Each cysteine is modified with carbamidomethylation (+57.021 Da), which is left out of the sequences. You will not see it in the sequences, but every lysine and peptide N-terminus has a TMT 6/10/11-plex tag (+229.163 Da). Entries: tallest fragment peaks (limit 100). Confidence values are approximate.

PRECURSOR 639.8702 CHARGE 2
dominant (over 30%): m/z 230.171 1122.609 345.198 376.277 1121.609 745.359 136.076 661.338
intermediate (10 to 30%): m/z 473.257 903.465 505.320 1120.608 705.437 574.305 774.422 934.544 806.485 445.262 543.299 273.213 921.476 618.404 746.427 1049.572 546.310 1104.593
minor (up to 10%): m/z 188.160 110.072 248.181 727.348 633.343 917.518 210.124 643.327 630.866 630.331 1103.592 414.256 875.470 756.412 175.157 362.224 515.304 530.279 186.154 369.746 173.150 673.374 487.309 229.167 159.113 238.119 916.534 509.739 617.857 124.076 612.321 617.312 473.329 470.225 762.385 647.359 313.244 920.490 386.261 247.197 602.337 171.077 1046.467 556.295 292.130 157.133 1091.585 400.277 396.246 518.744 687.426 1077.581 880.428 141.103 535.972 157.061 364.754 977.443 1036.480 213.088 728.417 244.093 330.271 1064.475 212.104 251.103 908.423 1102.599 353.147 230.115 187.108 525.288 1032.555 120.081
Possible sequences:
  N(deam)QTSLEK, 0.99
Modifications: deamidation on N1; Molecular formula: C49[13C]8H97N11[15N]2O19; Precursor mass error: +2.0 ppm; Backbone bonds with an ion: 6 of 6; Source protein: Golgi membrane protein 1 (Golm1, Q91XA2); Location: 144-150; Taxon: Mus musculus; Neutral mass: 1277.726 Da
Peaks accounted for: [(376.28, "y1"), (505.32, "y2"), (618.40, "y3"), (705.44, "y4"), (806.49, "y5"), (934.54, "y6"), (345.20, "b1"), (473.26, "b2"), (574.31, "b3"), (661.34, "b4"), (774.42, "b5"), (903.47, "b6"), (487.31, "y2-H2O"), (687.43, "y4-H2O"), (916.53, "y6-H2O"), (917.52, "y6-NH3"), (556.30, "b3-H2O"), (643.33, "b4-H2O"), (756.41, "b5-H2O"), (445.26, "a2"), (546.31, "a3"), (633.34, "a4"), (746.43, "a5"), (875.47, "a6"), (630.87, "parent-H2O++"), (230.17, "whole tag")]

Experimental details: Organism(s): Mus musculus.